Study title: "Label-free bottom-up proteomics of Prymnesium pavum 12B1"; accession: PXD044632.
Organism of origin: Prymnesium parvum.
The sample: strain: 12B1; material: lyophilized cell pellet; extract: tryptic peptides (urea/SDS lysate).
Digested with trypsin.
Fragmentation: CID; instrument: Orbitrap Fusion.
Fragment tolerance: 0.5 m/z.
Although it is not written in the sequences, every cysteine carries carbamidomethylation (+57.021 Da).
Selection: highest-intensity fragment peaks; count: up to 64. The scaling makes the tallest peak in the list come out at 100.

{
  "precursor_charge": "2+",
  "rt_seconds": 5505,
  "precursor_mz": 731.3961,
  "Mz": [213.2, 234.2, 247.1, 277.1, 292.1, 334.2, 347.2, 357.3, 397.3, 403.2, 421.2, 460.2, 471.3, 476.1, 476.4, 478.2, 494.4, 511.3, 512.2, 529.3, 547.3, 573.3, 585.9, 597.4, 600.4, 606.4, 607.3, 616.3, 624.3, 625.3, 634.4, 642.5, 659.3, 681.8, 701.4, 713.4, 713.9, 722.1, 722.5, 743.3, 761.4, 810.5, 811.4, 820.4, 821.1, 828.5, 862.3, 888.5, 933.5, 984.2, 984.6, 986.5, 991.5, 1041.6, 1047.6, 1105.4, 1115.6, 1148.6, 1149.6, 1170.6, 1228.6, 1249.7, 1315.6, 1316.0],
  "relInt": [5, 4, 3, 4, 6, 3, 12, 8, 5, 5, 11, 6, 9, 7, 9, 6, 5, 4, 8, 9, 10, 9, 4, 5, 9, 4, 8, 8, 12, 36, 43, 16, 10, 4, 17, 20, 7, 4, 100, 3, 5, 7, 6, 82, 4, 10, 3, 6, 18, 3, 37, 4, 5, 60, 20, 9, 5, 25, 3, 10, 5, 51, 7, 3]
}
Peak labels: 234.2 -> y2 +SK, 347.2 -> y3 +L, 476.4 -> y4 +E, 547.3 -> y5 +A, 634.4 -> y6 +S, 820.4 -> y7 +W, 933.5 -> y8 +L, 1047.6 -> y9 +N, 1148.6 -> y10 +T, 1249.7 -> y11 +T, 625.3 -> y11 2+, 681.8 -> y12 2+ +L, 213.2 -> b2 +VL, 529.3 -> b5 +TTN, 642.5 -> b6 +L, 828.5 -> b7 +W, 986.5 -> b9 +SA, 1115.6 -> b10 +E, 1228.6 -> b11 +L, 1315.6 -> b12 +S, 397.3 -> b4-H2O, 511.3 -> b5-H2O, 512.2 -> b5-NH3, 624.3 -> b6-H2O, 810.5 -> b7-H2O, 616.3 -> y6-H2O or y11-H2O 2+, 722.5 -> precursor-H2O 2+, 1149.6 -> y10 isotope
Call: VLTTNLWSAELSK [high, 99%]
Mods: none
Monoisotopic mass: 1460.7875 Da
Backbone bonds with an ion: 12 of 12
Protein: UDP-glucose 6-dehydrogenase (AB1Y20_001704, A0AB34K8I3)
Residues: 216-228
Protein's organism: Prymnesium parvum
Order not fixed by the main ion series: none